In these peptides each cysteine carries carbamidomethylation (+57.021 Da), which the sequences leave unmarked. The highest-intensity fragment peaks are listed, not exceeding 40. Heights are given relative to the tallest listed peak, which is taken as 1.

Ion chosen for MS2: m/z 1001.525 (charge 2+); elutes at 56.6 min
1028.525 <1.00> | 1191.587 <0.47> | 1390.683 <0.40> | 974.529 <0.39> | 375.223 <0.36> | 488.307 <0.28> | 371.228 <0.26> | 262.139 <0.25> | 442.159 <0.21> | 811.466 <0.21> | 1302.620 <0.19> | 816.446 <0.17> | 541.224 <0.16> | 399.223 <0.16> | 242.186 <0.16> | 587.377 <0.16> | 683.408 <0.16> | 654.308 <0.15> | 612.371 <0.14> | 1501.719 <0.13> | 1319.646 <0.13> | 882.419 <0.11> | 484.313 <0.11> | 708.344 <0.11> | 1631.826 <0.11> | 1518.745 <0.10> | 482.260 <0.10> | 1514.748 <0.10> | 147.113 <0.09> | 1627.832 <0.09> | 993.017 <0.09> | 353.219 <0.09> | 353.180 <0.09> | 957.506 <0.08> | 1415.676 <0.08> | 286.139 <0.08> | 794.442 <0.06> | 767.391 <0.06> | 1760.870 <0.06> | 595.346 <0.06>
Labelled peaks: 147.11 y1; 242.19 b2; 262.14 y2; 353.22 b3-H2O; 371.23 b3; 375.22 y3; 442.16 internal-PDND; 484.31 b4; 488.31 y4; 541.22 internal-PDNDV; 587.38 y5; 595.35 b5-NH3; 612.37 b5; 654.31 internal-PDNDVI; 683.41 b6; 708.34 b12^2+; 794.44 b7-NH3; 811.47 b7; 816.45 y7; 957.51 b8-NH3; 974.53 b8; 993.02 p-NH3^2+; 1028.53 y9; 1191.59 y10; 1302.62 y11-NH3; 1319.65 y11; 1390.68 y12; 1415.68 b12; 1501.72 y13-NH3; 1514.75 b13; 1518.75 y13; 1627.83 b14; 1631.83 y14; 1760.87 y15
Call: LKELQAQYPDNDVILDK
Confidence in the match: 99%
Other candidates: nothing close
Modified residues: none | Backbone bonds with an ion: 13 of 16 | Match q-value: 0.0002 | Protein: Putative tetratricopeptide repeat domain protein (PBR_1916, D8DZ11) | Position in protein: 249-265 | Measured neutral mass: 2001.035 Da

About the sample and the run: Material from Segatella baroniae B14 was analysed. The sample: strain: B14; material: cells; medium: M2-B. Peptides were produced with trypsin as the protease. Spectra were acquired by HCD fragmentation; the instrument was Q Exactive HF.